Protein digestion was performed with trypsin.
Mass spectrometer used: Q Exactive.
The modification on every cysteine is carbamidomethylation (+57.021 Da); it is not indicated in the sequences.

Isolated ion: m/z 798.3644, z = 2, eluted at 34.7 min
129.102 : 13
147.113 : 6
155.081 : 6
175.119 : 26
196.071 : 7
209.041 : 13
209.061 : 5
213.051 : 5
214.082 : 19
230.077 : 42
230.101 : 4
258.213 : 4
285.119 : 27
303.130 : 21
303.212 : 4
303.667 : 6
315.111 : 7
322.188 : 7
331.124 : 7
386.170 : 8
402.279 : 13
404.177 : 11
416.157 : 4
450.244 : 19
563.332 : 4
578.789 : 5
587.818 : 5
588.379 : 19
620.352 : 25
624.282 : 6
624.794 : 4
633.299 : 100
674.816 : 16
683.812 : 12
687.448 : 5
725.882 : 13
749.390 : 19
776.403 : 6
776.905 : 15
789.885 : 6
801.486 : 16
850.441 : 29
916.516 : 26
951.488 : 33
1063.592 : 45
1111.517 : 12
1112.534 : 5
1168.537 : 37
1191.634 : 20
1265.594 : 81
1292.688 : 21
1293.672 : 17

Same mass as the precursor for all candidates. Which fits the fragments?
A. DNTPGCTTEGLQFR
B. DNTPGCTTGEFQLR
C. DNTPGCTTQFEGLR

Option A. Compare the matched b and y ions: 14 for A, 12 for B and 11 for C.

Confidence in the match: 0.99
Peak annotations: 155.081 -> int. PG, 175.119 -> y1+, 213.051 -> b2-NH3+, 230.077 -> b2+, 303.130 -> a3+, 315.111 -> int. PGC, 322.188 -> y2+, 331.124 -> b3+, 416.157 -> int. TPGC, 450.244 -> y3+, 563.332 -> y4+, 620.352 -> y5+, 624.794 -> y11-NH3++, 633.299 -> y11++, 674.816 -> y12-H2O++, 749.390 -> y6+, 850.441 -> y7+, 951.488 -> y8+, 1111.517 -> y9+, 1168.537 -> y10+, 1265.594 -> y11+